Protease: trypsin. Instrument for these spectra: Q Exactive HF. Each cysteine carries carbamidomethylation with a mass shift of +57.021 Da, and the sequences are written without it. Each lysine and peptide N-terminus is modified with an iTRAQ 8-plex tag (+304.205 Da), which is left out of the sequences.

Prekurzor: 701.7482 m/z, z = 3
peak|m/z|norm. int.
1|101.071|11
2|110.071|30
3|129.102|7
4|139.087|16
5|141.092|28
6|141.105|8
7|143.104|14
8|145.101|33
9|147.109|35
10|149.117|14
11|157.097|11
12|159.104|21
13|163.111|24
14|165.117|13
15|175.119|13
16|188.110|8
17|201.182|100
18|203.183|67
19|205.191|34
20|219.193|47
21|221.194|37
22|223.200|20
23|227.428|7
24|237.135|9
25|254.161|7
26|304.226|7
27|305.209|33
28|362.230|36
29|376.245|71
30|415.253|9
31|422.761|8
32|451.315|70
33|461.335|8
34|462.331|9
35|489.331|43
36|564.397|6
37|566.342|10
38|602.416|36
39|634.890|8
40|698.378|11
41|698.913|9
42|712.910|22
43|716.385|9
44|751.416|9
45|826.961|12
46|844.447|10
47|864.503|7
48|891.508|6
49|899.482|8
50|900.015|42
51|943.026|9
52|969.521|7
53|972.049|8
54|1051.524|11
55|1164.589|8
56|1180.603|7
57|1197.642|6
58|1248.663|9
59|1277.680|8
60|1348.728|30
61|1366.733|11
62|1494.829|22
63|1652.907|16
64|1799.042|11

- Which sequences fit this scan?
  AIIPRPEGSAQLDK
Estimated confidence: secure
Not ruled out: nothing close

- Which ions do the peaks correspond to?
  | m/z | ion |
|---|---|
| 376.25 | b1 |
| 451.32 | y1 |
| 489.33 | b2 |
| 602.42 | b3 |
| 305.21 | cleaved tag |
| 712.91 | b11(2+) |
| 1652.91 | b13 |
| 826.96 | b13(2+) |
| 101.07 | immonium Q |
| 566.34 | y2 |
| 1248.66 | y9 |
| 751.42 | y11(2+) |
| 461.34 | a2 |
| 864.50 | y13(2+) |

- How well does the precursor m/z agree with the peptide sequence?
  The m/z should be 701.7509 in theory, so the error is -3.9 ppm.